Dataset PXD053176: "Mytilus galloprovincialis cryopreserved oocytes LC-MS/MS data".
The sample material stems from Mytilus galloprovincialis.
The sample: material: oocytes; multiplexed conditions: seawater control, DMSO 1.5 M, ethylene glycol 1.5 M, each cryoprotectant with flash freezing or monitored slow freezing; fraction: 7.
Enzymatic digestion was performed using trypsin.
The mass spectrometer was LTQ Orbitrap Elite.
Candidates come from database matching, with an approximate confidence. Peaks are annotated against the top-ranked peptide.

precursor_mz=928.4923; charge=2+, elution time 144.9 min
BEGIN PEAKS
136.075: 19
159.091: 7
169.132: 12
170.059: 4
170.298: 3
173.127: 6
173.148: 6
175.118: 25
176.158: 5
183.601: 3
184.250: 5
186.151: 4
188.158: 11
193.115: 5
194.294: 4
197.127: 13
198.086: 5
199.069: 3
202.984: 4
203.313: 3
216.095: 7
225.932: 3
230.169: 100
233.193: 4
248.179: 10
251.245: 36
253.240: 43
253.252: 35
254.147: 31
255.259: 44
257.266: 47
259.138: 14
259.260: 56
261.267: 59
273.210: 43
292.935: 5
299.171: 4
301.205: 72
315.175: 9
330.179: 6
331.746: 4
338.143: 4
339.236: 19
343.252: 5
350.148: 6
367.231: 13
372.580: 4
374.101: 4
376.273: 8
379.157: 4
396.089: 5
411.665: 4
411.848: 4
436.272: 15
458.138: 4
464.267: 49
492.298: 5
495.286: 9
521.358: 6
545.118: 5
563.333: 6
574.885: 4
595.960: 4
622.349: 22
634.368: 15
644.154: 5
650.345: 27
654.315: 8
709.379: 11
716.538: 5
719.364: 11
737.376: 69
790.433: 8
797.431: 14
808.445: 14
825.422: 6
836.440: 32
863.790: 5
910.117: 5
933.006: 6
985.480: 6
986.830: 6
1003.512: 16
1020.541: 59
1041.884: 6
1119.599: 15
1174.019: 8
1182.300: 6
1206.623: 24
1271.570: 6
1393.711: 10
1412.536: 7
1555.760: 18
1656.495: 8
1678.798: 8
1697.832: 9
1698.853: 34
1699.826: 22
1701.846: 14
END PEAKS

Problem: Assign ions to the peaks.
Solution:
ion	m/z
immonium Y	136.075
immonium W	159.091
y1	175.118
tag ion	230.169
internal-PVG	254.147
y2-NH3	259.138
a1	273.210
internal-GIQ	299.171
b1	301.205
internal-PVGI	367.231
internal-QSY	379.157
a2	436.272
b2	464.267
internal-PVGIQ	495.286
a3	622.349
b3	650.345
y5	654.315
a4	709.379
b4-H2O	719.364
b4	737.376
a5	808.445
b5	836.440
y9-NH3	1003.512
y9	1020.541
y10	1119.599

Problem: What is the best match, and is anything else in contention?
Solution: (+229.16)-AYWSVPVGIQSYTR [high, 99%]

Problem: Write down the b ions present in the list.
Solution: b1, b2, b3, b4 and b5.

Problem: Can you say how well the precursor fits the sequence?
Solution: The m/z should be 928.4988 in theory, so the error is -7.0 ppm.

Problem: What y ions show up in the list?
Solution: y1, y5, y9 and y10.